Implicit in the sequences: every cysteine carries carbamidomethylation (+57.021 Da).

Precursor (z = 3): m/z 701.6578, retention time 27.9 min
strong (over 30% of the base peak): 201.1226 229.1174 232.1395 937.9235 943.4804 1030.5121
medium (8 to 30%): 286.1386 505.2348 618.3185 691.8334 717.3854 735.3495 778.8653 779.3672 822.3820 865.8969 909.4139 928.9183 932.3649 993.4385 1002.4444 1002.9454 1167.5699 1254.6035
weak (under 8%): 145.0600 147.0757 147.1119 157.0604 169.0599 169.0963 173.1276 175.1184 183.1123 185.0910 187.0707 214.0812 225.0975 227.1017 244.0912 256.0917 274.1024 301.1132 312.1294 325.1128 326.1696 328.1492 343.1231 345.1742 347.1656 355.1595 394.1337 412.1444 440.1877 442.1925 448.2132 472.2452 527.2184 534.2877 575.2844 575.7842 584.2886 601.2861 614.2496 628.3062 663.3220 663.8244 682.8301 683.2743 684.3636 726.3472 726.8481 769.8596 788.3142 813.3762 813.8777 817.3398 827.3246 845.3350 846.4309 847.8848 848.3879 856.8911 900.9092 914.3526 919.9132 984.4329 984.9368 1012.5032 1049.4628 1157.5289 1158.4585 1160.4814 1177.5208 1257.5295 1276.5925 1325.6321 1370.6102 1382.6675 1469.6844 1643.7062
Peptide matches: {"VEGSSSSSGASHSPEVLGTDGR": 0.99}
PTMs: none | Mass error: +0.2 ppm | Bond coverage: 21 of 21 | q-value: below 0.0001 | Observed mass: 2101.952 Da | Residues the ladder does not order: none
Annotation: {"145.0600": "internal GS", "169.0599": "internal EG-H2O", "175.1184": "y1", "185.0910": "internal SP", "187.0707": "internal EG", "201.1226": "a2", "225.0975": "internal SH", "227.1017": "internal PE", "229.1174": "b2", "232.1395": "y2", "256.0917": "internal EGS-H2O", "274.1024": "internal EGS", "286.1386": "b3", "312.1294": "internal SHS", "326.1696": "internal PEV", "347.1656": "y3", "355.1595": "b4-H2O", "442.1925": "b5-H2O", "448.2132": "y4", "472.2452": "y9++", "505.2348": "y5", "575.2844": "y11-H2O++", "575.7842": "y11-H2O++ isotope", "584.2886": "y11++", "601.2861": "y6-NH3", "618.3185": "y6", "663.3220": "y13++", "663.8244": "y13++ isotope", "682.8301": "y14-H2O++", "691.8334": "y14++", "717.3854": "y7", "726.3472": "y15-H2O++", "726.8481": "y15-H2O++ isotope", "735.3495": "y15++", "769.8596": "y16-H2O++", "778.8653": "y16++", "779.3672": "y16++ isotope", "813.3762": "y17-H2O++", "813.8777": "y17-H2O++ isotope", "822.3820": "y17++", "846.4309": "y8", "856.8911": "y18-H2O++", "865.8969": "y18++", "909.4139": "y19++", "928.9183": "y20-H2O++", "937.9235": "y20++", "943.4804": "y9", "993.4385": "y21-H2O++", "1002.4444": "y21++", "1002.9454": "y21++ isotope", "1012.5032": "y10-H2O", "1030.5121": "y10", "1160.4814": "b13", "1167.5699": "y11", "1254.6035": "y12", "1257.5295": "b14", "1325.6321": "y13", "1382.6675": "y14", "1469.6844": "y15"}

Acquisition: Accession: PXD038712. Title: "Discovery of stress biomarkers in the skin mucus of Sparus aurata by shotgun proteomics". Taxon: Sparus aurata. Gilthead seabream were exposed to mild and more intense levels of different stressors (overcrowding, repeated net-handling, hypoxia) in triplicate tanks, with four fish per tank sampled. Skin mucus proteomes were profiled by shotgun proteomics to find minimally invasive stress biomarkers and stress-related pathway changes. Peptides were produced with trypsin as the protease. MS/MS acquired on Q Exactive.